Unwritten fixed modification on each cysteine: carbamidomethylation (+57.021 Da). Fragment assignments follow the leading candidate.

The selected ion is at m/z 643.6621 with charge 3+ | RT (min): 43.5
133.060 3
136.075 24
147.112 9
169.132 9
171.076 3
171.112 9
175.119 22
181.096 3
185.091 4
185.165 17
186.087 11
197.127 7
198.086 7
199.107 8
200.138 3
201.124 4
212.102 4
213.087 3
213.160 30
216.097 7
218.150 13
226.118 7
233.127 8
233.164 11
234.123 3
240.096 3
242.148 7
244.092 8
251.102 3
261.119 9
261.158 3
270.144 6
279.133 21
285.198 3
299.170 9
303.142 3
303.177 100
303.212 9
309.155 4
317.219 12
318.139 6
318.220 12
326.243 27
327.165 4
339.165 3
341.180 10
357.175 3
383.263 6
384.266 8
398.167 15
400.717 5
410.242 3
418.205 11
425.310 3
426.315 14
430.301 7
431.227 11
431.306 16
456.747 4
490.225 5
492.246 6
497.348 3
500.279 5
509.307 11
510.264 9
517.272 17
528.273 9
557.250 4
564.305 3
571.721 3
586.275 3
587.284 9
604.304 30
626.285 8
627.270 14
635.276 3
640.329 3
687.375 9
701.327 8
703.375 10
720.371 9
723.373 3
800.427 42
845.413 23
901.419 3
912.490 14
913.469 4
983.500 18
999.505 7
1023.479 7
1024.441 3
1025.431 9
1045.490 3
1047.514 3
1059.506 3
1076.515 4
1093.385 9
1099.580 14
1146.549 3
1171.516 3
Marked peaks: 136.08 immonium Y, 175.12 y1, 233.13 a2, 261.12 b2, 309.16 int(PTQ-H2O), 327.17 int(PTQ), 341.18 int(PDK), 400.72 y8 2+, 490.23 b4, 517.27 y5, 587.28 b5, 604.30 y6, 640.33 int(PDKPTT), 703.38 y7, 720.37 y14 2+, 800.43 y8, 1099.58 y11
Hits:
* YPTQPDKPTTPVSPSASR | 99%
Chemical formula: C84H133N23O29 | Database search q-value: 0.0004 | Residues the ladder does not order: Y1-P2, T3-Q4, D6-K7, P8-T10, P14-S17

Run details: The sample originates from Mus musculus. Experimental condition: material: whole brain; genotype: wild type (Grb2 fl/fl control). The protein sample was treated with trypsin for digestion. Instrument and fragmentation method: Q Exactive Plus, HCD.